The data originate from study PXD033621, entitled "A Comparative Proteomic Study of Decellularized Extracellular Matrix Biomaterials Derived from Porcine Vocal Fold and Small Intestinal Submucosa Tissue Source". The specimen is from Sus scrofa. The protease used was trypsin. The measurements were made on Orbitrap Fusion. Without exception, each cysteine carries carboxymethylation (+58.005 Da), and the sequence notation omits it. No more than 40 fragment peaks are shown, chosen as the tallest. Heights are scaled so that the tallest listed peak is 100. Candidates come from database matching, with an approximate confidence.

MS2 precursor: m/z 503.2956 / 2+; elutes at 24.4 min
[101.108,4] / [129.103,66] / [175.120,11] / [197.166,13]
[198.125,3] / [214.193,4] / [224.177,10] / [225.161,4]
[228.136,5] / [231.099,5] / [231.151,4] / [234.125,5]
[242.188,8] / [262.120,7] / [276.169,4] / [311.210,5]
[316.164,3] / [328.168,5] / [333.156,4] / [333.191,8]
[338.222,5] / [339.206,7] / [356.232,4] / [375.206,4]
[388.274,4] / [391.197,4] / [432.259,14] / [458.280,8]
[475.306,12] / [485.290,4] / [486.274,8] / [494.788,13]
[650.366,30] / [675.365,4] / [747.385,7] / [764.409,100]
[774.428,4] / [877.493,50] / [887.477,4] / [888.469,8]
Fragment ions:
- y1 +R, 175.12
- y3 +AS, 333.19
- y4 +V, 432.26
- y6 +FA, 650.37
- y7 +N, 764.41
- y8 +L, 877.49
- b2 +KL, 242.19
- b3 +N, 356.23
- y3-NH3, 316.16
- y7-NH3, 747.39
- b2-H2O, 224.18
- b2-NH3, 225.16
- b3-H2O, 338.22
- b3-NH3, 339.21
- b4-H2O, 485.29
- b4-NH3, 486.27
- a1, 101.11
- a2, 214.19
- precursor-NH3++, 494.79
- internal-LN, 228.14
- internal-NF-CO, 234.13
- internal-NF, 262.12
- internal-NFA, 333.16
- internal-LNF, 375.21
Peptide call: KLNFAVASR
Confidence in the match: confident
Mods: none
Precursor mass error: -0.1 ppm
Matched intensity: 68%
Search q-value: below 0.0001
Observed mass: 1004.577 Da
Order not shown by the fragments: F4-A5, A7-S8